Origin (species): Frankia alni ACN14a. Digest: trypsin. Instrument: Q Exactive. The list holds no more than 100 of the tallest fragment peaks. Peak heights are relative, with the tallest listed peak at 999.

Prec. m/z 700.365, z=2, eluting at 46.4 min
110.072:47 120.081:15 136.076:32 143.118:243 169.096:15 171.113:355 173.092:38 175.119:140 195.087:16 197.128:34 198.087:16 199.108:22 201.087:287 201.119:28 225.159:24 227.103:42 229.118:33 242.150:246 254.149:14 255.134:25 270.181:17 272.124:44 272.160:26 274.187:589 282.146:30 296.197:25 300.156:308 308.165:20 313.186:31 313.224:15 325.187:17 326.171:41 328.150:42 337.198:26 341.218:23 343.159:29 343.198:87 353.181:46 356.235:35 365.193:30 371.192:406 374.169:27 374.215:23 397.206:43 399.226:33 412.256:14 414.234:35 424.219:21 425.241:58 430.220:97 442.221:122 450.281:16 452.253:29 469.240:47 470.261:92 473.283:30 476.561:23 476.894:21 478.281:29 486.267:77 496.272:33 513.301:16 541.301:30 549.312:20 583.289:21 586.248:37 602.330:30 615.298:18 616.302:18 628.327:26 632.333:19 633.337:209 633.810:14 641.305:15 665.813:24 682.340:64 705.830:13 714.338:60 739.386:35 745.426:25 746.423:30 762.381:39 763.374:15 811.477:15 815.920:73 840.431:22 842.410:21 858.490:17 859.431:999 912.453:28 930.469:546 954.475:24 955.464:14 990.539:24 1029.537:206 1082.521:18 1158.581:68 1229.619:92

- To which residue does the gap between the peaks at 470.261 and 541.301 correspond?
  The distance between the peaks is 71.040, which fits the residue mass of alanine (A), 71.037.

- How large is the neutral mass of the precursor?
  It is 1398.715 Da, since (m/z − 1.00728) × 2 gives that value.

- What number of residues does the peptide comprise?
  Length: 13 residues.

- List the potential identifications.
  AVAEVAPEFPDVR, probability 0.99

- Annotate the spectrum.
  120.08 [immonium F], 143.12 [a2+], 169.10 [internal AP], 171.11 [b2+], 173.09 [internal AE-CO], 175.12 [y1+], 199.11 [internal PE-CO], 201.09 [internal AE], 227.10 [internal PE], 229.12 [internal EV], 242.15 [b3+], 274.19 [y2+], 282.15 [internal VAE-H2O], 300.16 [internal VAE], 343.20 [a4+], 353.18 [b4-H2O+], 371.19 [b4+], 374.17 [internal PEF], 397.21 [internal EVAP], 399.23 [internal VAEV], 430.22 [y7++], 452.25 [b5-H2O+], 469.24 [y4-NH3+], 470.26 [b5+], 486.27 [y4+], 513.30 [a6+], 541.30 [b6+], 586.25 [internal PEFPD], 633.34 [y5+], 762.38 [y6+], 842.41 [y7-NH3+], 859.43 [y7+], 912.45 [y8-H2O+], 930.47 [y8+], 1029.54 [y9+], 1158.58 [y10+], 1229.62 [y11+]

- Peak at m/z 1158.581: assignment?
  That peak, m/z 1158.581, is y10+: the last 10 residues (EVAPEFPDVR), charge 1+.

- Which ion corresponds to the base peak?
  m/z 859.431 is y7+: the last 7 residues (PEFPDVR), charge 1+.